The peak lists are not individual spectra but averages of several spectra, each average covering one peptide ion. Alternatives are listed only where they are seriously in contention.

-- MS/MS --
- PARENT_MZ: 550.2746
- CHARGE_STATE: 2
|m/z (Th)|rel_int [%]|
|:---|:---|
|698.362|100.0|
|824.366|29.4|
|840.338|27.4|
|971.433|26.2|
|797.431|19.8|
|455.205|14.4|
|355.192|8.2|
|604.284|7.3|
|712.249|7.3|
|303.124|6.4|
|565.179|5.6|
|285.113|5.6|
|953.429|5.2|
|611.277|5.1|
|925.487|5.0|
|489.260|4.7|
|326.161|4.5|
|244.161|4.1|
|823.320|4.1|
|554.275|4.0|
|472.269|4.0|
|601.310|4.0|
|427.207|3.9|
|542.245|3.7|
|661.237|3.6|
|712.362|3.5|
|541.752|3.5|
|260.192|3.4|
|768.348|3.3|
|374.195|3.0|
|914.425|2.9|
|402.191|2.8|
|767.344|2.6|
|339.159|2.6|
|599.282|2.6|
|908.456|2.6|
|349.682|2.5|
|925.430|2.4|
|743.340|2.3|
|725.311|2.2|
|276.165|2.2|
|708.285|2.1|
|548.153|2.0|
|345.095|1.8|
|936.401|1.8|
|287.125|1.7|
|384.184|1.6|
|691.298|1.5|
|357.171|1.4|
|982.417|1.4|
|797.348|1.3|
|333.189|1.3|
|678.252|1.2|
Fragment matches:
- 260.192: y2 +IK
- 489.260: y4 +ND
- 604.284: y5 +D
- 767.344: y6 +Y
- 824.366: y7 +G
- 971.433: y8 +F
- 276.165: b2 +KF
- 333.189: b3 +G
- 611.277: b5 +YD
- 725.311: b6 +N
- 840.338: b7 +D
- 953.429: b8 +I
- 708.285: b6-NH3
- 823.320: b7-NH3
- 936.401: b8-NH3
- 925.430: a8
- 541.752: prec-NH3++
- 345.095: int. DND
- 542.245: prec-NH3++ iso1
Suggested sequence: KFGYDNDIK
Confidence: confident, 99%
Not ruled out: nothing close
PTMs: none | Chemical formula: C50H74N12O16 | Monoisotopic mass: 1098.5346 Da | Share of listed intensity explained: 36% | Cleavages seen: 8 of 8 | Order not fixed by the main ion series: none

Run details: Organism: Zea mays. MS/MS fragmentation: CID.